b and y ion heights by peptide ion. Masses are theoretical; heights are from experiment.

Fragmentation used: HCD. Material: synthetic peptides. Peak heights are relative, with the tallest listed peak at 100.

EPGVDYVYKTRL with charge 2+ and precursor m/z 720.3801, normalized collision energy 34
132.102 14 y1
288.203 13 y2
389.251 24 y3
390.242 7 y6 2+
471.774 18 y7 2+
517.346 27 y4
529.287 10 y8 2+
607.332 12 y10 2+
654.833 20 b11 2+
655.859 31 y11 2+
680.409 89 y5
779.477 51 y6
942.541 64 y7
1057.568 100 y8
1213.658 23 y10

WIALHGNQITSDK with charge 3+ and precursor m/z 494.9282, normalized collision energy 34
147.113 56 y1
262.140 21 y2
300.171 4 b2
311.179 3 b5 2+
349.172 25 y3
371.208 1 b3
396.711 5 b7 2+
450.219 42 y4
500.246 100 y9 2+
556.788 19 y10 2+
563.304 15 y5
592.307 36 y11 2+
648.849 33 y12 2+
691.362 6 y6
792.415 3 b7
805.405 7 y7
862.427 41 y8
999.485 14 y9
1112.569 2 y10

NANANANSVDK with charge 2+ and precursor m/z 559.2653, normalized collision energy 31
147.113 18 y1
186.087 68 b2
262.140 21 y2
300.130 13 b3
371.167 11 b4
448.240 22 y4
466.725 16 y9 2+
562.283 28 y5
633.320 45 y6
747.363 53 y7
818.400 70 y8
932.443 100 y9

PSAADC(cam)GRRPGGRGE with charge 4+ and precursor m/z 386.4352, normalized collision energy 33
185.092 3 b2
238.117 1 y5 2+
256.129 2 b3
286.643 1 y6 2+
327.166 2 b4
364.694 4 y7 2+
367.849 42 y10 3+
406.191 3 y11 3+
418.204 2 y4
429.871 7 y12 3+
442.193 2 b5
453.550 27 y13 3+
475.226 2 y5
482.560 100 y14 3+
486.227 2 b9 2+
534.754 1 b10 2+
551.270 2 y10 2+
572.279 13 y6
644.302 3 y12 2+

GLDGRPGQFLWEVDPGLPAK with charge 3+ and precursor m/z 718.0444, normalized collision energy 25
147.113 5 y1
171.113 7 b2
291.684 10 y6 2+
315.203 59 y3
428.287 2 y4
464.735 32 b9 2+
499.262 17 b5
521.277 46 b10 2+
556.293 20 y10 2+
582.361 100 y6
614.317 49 b11 2+
678.838 54 b12 2+
697.388 46 y7
728.373 17 b13 2+
781.395 15 b8
785.886 10 b14 2+
796.456 56 y8
827.435 5 y15 2+
862.923 2 b16 2+
919.465 10 b17 2+
925.499 61 y9
928.464 37 b9
933.997 5 y17 2+
991.510 22 y18 2+
1041.548 59 b10
1111.578 59 y10
1224.662 5 y11
1227.627 10 b11
1356.670 5 b12
1570.765 2 b14